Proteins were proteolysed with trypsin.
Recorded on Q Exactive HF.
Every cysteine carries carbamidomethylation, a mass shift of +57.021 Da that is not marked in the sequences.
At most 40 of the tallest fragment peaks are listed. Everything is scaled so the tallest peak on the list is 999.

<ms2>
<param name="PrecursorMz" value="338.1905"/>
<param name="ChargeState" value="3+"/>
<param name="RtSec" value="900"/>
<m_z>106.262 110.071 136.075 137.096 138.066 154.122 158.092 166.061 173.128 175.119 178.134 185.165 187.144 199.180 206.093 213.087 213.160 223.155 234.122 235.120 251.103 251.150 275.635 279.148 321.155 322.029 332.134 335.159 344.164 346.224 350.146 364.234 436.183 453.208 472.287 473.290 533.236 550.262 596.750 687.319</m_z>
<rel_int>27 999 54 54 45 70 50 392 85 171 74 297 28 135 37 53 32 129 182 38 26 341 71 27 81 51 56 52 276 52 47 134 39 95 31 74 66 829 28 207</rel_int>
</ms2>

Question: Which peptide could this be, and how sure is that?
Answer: VIIHPDYR (firm)

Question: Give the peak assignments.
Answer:
110.071	immonium H
136.075	immonium Y
158.092	y1-NH3
175.119	y1
185.165	a2
213.087	PD internal
213.160	b2
223.155	IH-CO internal
235.120	HP internal
251.150	IH internal
275.635	y4++
321.155	y2-NH3
335.159	y5-H2O++
344.164	y5++
350.146	HPD internal
364.234	IIH internal
436.183	y3-NH3
453.208	y3
533.236	y4-NH3
550.262	y4
687.319	y5

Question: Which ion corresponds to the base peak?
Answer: m/z 110.071 is identified as immonium H, representing the immonium ion of histidine.

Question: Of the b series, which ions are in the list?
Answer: b2.

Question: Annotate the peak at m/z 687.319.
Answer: At m/z 687.319 the ion is y5, which denotes the last 5 residues (HPDYR), charge 1+.